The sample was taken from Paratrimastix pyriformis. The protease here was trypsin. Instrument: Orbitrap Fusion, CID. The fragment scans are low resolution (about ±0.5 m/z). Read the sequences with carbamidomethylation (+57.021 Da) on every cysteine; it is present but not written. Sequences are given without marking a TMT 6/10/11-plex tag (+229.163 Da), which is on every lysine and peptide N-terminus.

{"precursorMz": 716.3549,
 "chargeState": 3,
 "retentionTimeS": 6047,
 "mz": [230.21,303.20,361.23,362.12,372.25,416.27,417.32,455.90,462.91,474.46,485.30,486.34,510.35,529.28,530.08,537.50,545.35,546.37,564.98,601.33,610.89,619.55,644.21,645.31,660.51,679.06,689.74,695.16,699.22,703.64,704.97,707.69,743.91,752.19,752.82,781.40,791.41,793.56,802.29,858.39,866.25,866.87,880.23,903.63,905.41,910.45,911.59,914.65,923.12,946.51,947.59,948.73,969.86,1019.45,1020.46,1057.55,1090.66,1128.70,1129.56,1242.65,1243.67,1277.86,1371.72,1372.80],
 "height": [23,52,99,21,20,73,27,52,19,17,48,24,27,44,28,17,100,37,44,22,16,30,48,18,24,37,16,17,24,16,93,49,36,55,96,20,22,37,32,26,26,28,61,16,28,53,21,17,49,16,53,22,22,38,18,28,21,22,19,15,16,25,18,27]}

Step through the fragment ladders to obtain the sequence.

The precursor sits at m/z 716.3549 with charge 3+, so the neutral mass is 2146.043 Da.

Start at 19.018 (water plus a proton) and follow the y series from the C-terminus:
y2 303.20: +284.18 = maybe F + H, or H + M(+15.99), or Q + R; order not shown
y3 416.27: +113.07 = L/I
y4 545.35: +129.08 = E
y5 644.21: +98.86 = V
y6 791.41: +147.20 = a gap consistent with F, or M(+15.99)
y7 905.41: +114.00 = N
y8 1019.45: +114.04 = N
y9 1090.66: +71.21 = A
Step from the final y ion to the whole peptide (MH+): 1056.39 = an unresolved gap

Here is the b series, read from the N-terminus and starting from a proton (1.007):
b1 361.23: +360.22 = M with the terminal +229.16
b(n) 781.40: +420.17 = an unresolved gap
b(n) 910.45: +129.05 = E
b(n) 1057.55: +147.10 = F
b(n) 1128.70: +71.15 = A
b(n) 1242.65: +113.95 = N

The steps fix M{420.17}EFANN{147.20}VEL{284.18}, where a mass stands for residues that they leave open. L is written for L/I.

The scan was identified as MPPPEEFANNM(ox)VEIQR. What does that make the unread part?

420.17 = PPPE (calculated 420.201)
147.20 = M(ox) (calculated 147.035)
284.18 = QR (calculated 284.160)
Calculated mass 2146.039 Da; observed 2146.043 Da.

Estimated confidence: 99%
What each peak is: 303.20 is y2; 361.23 is b1; 362.12 is b1 isotope; 416.27 is y3; 417.32 is y3 isotope; 455.90 is b6++; 510.35 is y8++; 545.35 is y4; 546.37 is y4 isotope; 564.98 is b8++; 619.55 is y10++; 644.21 is y5; 645.31 is y5 isotope; 679.06 is b10++; 752.82 is b11++; 781.40 is b5; 791.41 is y6; 802.29 is b12++; 866.87 is b13++; 905.41 is y7; 910.45 is b6; 911.59 is b6 isotope; 923.12 is b14++; 1019.45 is y8; 1020.46 is y8 isotope; 1057.55 is b7; 1090.66 is y9; 1128.70 is b8; 1129.56 is b8 isotope; 1242.65 is b9